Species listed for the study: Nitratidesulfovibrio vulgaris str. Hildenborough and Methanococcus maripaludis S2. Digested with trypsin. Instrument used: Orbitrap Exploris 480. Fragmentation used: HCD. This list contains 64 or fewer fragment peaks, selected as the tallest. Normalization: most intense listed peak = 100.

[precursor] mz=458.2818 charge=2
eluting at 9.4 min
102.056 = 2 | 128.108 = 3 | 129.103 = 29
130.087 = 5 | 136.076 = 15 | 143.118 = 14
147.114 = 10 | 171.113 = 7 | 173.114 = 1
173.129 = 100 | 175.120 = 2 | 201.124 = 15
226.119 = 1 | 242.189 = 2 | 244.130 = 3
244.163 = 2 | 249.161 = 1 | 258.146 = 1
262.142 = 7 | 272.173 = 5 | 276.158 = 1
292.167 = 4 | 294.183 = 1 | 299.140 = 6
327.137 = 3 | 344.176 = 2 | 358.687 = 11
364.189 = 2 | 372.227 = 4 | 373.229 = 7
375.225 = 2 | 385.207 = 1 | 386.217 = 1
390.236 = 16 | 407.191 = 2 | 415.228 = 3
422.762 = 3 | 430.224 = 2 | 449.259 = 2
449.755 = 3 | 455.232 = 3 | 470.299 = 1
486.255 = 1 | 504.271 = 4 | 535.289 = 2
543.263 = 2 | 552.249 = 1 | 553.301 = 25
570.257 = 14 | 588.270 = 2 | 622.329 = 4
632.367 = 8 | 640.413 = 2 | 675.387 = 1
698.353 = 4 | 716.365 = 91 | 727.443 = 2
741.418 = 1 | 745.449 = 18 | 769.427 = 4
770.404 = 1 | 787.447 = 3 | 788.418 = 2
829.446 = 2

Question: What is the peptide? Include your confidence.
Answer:
1) AVLKEVEK (prob. 0.99)

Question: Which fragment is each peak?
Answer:
mz,ion
129.103,y1-H2O
745.449,y6
143.118,a2
147.114,y1
632.367,y5
171.113,b2
373.229,y6²⁺
130.087,y1-NH3
504.271,y4
422.762,y7²⁺
375.225,y3
727.443,y6-H2O
102.056,immonium E
640.413,b6
486.255,y4-H2O
276.158,y2
258.146,y2-H2O
Probable second peptide in the scan: SIYYKDK/2 at m/z 458.74, with b2 201.124, y2 262.142, b3 364.189, y3 390.236, y4 553.301, y5 716.365, y6 829.446